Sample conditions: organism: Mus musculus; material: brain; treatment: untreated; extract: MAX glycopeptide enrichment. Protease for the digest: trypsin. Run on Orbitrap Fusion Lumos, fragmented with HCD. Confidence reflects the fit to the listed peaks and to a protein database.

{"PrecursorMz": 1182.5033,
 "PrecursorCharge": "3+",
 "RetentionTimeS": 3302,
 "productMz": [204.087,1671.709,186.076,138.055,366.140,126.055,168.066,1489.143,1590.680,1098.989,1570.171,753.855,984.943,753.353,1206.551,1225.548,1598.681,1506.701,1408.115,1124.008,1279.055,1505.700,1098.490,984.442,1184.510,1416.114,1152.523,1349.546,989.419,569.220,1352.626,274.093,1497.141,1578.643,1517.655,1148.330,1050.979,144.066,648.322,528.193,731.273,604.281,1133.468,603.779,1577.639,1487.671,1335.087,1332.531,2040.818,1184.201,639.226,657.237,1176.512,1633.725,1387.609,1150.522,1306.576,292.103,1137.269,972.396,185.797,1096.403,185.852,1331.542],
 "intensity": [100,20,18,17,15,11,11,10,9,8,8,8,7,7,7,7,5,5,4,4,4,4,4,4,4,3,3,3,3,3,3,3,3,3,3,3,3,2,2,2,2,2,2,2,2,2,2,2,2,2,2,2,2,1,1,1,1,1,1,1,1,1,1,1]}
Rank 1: none found